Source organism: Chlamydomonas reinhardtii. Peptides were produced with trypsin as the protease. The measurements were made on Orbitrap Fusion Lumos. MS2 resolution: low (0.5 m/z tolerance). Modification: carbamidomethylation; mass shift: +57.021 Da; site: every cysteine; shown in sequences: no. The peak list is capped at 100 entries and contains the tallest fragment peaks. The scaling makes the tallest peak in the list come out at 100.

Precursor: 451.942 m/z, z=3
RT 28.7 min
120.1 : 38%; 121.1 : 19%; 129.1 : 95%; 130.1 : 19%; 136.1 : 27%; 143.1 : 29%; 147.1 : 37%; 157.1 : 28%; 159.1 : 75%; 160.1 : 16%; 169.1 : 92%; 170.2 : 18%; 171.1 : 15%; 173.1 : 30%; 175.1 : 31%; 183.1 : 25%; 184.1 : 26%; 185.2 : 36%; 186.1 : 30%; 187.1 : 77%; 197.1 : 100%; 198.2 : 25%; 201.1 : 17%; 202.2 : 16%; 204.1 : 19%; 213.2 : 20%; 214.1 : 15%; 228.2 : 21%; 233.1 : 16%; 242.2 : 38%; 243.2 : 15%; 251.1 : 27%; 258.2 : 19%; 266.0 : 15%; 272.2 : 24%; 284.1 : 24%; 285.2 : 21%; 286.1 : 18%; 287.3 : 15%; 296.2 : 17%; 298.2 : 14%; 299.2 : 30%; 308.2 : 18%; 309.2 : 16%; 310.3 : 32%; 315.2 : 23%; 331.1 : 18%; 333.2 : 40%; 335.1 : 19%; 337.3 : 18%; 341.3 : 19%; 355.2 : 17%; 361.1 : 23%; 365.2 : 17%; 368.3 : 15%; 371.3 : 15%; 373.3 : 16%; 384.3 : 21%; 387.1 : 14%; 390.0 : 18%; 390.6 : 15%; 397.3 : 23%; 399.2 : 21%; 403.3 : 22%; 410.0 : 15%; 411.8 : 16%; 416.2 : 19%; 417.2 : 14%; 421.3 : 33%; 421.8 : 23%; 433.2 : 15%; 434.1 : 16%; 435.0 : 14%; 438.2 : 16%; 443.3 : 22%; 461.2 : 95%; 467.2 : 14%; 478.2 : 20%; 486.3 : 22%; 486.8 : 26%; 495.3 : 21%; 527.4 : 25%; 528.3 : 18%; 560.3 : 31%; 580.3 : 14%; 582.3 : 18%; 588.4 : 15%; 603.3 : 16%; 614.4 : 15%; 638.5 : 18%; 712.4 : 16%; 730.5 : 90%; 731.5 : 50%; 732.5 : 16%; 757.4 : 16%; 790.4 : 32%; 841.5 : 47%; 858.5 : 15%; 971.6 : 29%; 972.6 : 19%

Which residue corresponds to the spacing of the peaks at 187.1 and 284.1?
The gap comes to 97.0. The residue that fits is proline (P), residue mass 97.1.

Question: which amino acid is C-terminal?
That is lysine (K).

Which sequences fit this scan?
VSPVLQGLVKEGK
Certainty: 99%

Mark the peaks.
{"y1-H2O": 129.1, "y1": 147.1, "a2": 159.1, "b2-H2O": 169.1, "b2": 187.1, "y2": 204.1, "b3": 284.1, "y3-H2O": 315.2, "y3": 333.2, "y6 2+": 337.3, "b7 2+": 341.3, "b4-H2O": 365.2, "y4-H2O": 443.3, "y4": 461.2, "b5-H2O": 478.2, "y9 2+": 486.3, "y5": 560.3, "y7": 730.5, "y7 13C": 731.5, "y8": 858.5, "y9": 971.6, "y9 13C": 972.6}

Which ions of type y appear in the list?
y1, y2, y3, y4, y5, y6, y7, y8 and y9.

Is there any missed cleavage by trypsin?
Yes; the enzyme missed 1, after K10.

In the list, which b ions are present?
b2, b3 and b7.